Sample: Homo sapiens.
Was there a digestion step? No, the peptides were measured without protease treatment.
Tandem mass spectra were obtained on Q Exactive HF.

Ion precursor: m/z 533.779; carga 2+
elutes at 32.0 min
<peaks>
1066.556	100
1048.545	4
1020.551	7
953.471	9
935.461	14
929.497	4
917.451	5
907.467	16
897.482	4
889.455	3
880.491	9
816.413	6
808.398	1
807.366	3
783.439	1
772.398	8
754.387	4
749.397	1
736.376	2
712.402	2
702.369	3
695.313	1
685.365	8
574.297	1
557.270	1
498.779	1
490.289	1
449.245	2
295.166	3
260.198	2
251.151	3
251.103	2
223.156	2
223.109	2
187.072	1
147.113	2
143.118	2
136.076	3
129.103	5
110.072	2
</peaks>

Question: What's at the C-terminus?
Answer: Leucine or isoleucine, i.e. L/I.

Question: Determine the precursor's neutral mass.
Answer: The expression (m/z − 1.00728) × 2 evaluates to 1065.543 Da.

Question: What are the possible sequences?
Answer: GEVRDKSYL
Reliability: confident, 99%

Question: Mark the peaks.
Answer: 295.166 is y2+ | 880.491 is y7+ | 187.072 is b2+ | 557.270 is b5+ | 685.365 is b6+ | 772.398 is b7+ | 935.461 is b8+ | 754.387 is b7-H2O+ | 917.451 is b8-H2O+ | 907.467 is a8+ | 1066.556 is prec+ | 136.076 is Imm-Y

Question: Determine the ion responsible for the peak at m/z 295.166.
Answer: At m/z 295.166 the ion is y2+, which denotes the last 2 residues (YL), charge 1+.

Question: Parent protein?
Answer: Calcipressin-3 (RCAN3, Q9UKA8), residues 128 to 136.